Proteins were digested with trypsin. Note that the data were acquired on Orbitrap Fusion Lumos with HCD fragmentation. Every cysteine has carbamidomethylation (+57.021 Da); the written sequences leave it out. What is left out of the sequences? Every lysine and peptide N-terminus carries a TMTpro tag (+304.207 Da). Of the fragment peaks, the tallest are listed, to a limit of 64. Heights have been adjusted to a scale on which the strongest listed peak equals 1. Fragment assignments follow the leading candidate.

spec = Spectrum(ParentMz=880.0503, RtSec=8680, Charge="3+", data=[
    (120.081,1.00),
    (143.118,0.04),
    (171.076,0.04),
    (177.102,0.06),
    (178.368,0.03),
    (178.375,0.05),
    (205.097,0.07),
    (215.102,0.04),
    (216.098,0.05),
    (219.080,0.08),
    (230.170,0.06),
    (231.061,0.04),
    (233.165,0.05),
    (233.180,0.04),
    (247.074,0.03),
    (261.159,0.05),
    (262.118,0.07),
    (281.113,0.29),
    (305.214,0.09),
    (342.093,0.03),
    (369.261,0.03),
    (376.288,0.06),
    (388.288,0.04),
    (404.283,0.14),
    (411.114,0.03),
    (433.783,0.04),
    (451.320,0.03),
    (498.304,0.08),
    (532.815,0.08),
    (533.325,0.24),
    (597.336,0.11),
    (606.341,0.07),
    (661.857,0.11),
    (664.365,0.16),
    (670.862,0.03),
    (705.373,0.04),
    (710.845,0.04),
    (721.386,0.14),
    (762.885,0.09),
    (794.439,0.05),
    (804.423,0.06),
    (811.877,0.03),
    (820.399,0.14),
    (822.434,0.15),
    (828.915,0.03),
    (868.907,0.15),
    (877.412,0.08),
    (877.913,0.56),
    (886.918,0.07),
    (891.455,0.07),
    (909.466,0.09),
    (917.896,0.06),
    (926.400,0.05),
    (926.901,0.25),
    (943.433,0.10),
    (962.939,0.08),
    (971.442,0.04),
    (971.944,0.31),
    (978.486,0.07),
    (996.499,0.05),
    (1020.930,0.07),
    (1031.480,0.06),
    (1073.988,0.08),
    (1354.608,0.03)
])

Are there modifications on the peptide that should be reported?
Yes. Present: phosphorylation on S4.

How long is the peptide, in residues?
17 residues long.

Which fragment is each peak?
imm(F) 120.081
GF-CO internal 177.102
GF internal 205.097
DM-CO internal 219.080
DD internal 231.061
LF-CO internal 233.165
DM internal 247.074
LF internal 261.159
GFG internal 262.118
y2 281.113
whole tag 305.214
b1(2+) 369.261
b2(2+) 433.783
b3(2+) 498.304
b4-H3PO4(2+) 532.815
b5-H3PO4(2+) 597.336
b6-H3PO4(2+) 661.857
b7-H3PO4(2+) 705.373
b6(2+) 710.845
b8-H3PO4(2+) 762.885
b8(2+) 811.877
b9-H3PO4(2+) 820.399
b10-H3PO4(2+) 877.913
b10-H2O(2+) 917.896
b10(2+) 926.901
b11-H3PO4(2+) 943.433
b12-H3PO4(2+) 971.944
b12(2+) 1020.930
b14-H3PO4(2+) 1073.988

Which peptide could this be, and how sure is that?
KEES(ph)EESDDDMGFGLFD
Est. probability: 0.99

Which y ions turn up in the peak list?
y2.